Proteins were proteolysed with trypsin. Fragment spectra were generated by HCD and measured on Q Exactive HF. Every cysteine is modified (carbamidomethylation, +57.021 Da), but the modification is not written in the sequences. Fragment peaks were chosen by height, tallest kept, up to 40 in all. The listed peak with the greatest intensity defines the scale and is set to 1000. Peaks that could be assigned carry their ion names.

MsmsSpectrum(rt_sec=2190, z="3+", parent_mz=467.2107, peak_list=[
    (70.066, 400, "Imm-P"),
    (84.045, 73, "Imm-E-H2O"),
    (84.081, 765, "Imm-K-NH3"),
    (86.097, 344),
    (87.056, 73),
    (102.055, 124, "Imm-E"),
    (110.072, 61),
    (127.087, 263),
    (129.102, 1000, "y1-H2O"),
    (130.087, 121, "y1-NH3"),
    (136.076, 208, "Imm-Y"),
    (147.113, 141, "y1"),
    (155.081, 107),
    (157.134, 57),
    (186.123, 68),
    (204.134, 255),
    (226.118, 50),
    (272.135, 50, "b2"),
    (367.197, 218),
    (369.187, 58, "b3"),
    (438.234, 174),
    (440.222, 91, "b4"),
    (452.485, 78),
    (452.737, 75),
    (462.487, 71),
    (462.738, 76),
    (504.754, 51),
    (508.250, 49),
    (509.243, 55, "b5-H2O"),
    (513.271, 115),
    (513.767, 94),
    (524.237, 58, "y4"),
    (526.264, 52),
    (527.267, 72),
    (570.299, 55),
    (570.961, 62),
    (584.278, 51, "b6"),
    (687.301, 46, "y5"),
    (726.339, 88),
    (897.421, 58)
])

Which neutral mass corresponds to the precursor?
That works out to 1398.610 Da: (m/z − 1.00728) × 3.

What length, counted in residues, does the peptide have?
Residues: 12.

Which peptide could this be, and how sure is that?
RDPASGEYTM[Oxidation]EK - 0.99

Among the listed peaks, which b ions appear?
b2, b3, b4 and b6.

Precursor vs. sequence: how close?
Theoretical m/z = 467.2101, thus error = +1.2 ppm.